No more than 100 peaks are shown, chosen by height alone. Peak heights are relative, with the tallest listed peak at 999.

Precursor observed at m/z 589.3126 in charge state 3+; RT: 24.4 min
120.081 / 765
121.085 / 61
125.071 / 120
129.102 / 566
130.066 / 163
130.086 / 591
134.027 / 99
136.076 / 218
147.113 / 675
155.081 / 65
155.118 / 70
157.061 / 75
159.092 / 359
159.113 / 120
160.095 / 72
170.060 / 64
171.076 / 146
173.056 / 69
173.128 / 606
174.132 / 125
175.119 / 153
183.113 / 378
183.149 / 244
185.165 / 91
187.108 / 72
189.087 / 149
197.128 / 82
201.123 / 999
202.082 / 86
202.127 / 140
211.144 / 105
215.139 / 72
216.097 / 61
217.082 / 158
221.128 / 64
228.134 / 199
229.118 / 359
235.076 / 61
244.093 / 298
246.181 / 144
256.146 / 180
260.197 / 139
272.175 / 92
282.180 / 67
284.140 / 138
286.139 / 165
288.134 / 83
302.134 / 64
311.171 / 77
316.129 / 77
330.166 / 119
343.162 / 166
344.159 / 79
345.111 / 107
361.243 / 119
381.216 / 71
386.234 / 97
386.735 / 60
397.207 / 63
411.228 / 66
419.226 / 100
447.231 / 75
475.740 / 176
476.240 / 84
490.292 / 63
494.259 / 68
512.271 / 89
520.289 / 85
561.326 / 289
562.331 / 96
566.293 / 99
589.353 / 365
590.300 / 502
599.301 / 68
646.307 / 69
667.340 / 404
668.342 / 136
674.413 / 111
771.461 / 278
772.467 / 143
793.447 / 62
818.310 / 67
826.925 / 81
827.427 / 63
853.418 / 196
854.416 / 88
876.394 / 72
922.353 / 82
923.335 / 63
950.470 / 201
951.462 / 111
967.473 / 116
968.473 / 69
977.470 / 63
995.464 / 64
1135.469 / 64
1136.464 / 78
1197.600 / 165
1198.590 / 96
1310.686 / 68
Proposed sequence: IDGAVISESTPIAETIK with a sodium ion in place of a proton (+21.982 Da); the site is not settled
Reliability: strong, 90%
Observed mass: 1764.916 Da
Labelled peaks:
147.113  y1
260.197  y2
361.243  y3
490.292  y4
561.326  y5
674.413  y6
771.461  y7
386.234  y7(2+)
1197.600  y11
599.301  y11(2+)
1310.686  y12
826.925  y16(2+)
229.118  b2
286.139  b3
995.464  b10
129.102  y1-H2O
130.086  y1-NH3
876.394  b9-H2O
977.470  b10-H2O
201.123  a2
967.473  a10
228.134  internal GAV
244.093  internal DGA
282.180  internal PIA
302.134  internal AET
343.162  internal DGAV
512.271  internal PIAET
202.127  a2 M+1
386.735  y7(2+) M+1
562.331  y5 M+1
772.467  y7 M+1
827.427  y16(2+) M+1
968.473  a10 M+1

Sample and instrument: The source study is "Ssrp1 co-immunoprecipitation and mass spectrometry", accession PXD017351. The sample originates from Mus musculus. The sample: strain: E14 embryonic stem cells; material: cells; treatment: bait: 3HA-Ssrp1; extract: anti-HA immunoprecipitation. Proteolysis: trypsin. For these measurements the instrument was Q Exactive and fragmentation was done by HCD.